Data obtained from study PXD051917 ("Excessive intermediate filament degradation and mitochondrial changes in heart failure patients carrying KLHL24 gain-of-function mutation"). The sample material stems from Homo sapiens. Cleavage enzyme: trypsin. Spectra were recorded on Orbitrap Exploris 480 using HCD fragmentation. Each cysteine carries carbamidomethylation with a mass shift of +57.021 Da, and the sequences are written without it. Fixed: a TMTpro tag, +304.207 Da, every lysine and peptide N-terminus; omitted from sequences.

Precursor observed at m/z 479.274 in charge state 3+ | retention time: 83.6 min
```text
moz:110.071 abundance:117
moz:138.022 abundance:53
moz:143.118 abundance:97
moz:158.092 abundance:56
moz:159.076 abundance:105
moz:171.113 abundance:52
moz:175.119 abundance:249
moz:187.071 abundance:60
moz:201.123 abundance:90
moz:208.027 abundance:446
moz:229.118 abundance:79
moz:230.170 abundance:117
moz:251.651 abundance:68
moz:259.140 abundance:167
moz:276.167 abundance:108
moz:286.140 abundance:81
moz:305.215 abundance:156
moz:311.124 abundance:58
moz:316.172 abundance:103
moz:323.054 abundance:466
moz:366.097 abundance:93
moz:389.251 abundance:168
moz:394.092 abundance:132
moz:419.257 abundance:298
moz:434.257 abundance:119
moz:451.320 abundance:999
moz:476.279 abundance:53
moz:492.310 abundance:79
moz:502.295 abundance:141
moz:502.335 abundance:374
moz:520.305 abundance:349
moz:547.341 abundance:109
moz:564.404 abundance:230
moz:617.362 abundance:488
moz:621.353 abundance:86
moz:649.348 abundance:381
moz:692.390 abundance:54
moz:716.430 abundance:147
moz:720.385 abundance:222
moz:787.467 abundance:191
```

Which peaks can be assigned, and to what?
y1	175.119
y2	276.167
y3	389.251
y4	502.335
y5	617.362
y6	716.430
y7	787.467
b1	419.257
b2	520.305
b3	649.348
b4	720.385
y1-17	158.092
y2-17	259.140
b2-18	502.295
a2	492.310
a3	621.353
a4	692.390
internal-AV-28	143.118
internal-AV	171.113
internal-DL-28	201.123
internal-DL	229.118
internal-AVD	286.140
tag ion	305.215

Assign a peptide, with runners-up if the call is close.
NTEAVDLITR [0.99]